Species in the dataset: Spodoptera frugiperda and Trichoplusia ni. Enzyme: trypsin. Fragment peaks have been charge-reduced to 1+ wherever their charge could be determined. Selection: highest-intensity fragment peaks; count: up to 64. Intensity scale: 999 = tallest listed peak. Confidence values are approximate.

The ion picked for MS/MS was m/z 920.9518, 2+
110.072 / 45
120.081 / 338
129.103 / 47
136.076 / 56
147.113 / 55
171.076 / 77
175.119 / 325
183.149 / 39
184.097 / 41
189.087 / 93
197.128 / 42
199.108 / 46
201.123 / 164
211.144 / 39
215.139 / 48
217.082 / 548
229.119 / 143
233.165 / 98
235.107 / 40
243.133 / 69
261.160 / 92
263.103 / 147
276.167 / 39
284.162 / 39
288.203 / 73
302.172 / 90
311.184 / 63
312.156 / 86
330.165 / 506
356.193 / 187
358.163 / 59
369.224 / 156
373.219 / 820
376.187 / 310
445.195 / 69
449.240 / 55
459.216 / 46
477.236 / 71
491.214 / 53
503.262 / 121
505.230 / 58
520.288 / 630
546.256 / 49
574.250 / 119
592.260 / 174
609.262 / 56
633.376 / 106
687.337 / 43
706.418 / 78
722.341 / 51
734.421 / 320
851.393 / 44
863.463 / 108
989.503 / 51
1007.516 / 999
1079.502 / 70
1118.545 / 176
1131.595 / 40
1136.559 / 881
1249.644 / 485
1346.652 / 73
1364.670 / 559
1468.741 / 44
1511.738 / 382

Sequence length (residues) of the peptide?
16 residues.

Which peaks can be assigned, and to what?
m/z 175.119: y1 +R
m/z 276.167: y2 +T
m/z 373.219: y3 +P
m/z 520.288: y4 +F
m/z 633.376: y5 +I
m/z 734.421: y6 +T
m/z 863.463: y7 +E
m/z 1007.516: y9 +SG
m/z 1136.559: y10 +E
m/z 1249.644: y11 +L
m/z 1364.670: y12 +D
m/z 1511.738: y13 +F
m/z 217.082: b2 +TD
m/z 330.165: b3 +I
m/z 477.236: b4 +F
m/z 592.260: b5 +D
m/z 356.193: y3-17
m/z 503.262: y4-17
m/z 989.503: y9-18
m/z 1118.545: y10-18
m/z 1346.652: y12-18
m/z 312.156: b3-18
m/z 574.250: b5-18
m/z 687.337: b6-18
m/z 189.087: a2
m/z 302.172: a3
m/z 449.240: a4
m/z 197.128: TI-18 internal
m/z 199.108: PT internal
m/z 201.123: DI-28 internal
m/z 215.139: TI internal
m/z 229.119: DI internal
m/z 233.165: IF-28 internal
m/z 235.107: FD-28 internal
m/z 243.133: LE internal
m/z 261.160: IF internal
m/z 263.103: FD internal
m/z 358.163: DLE internal
m/z 376.187: DIF internal
m/z 445.195: DLES internal
m/z 491.214: DIFD internal
m/z 505.230: FDLE internal
m/z 120.081: imm. F

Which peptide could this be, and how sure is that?
TDIFDLESGETIFPTR [confident, 99%]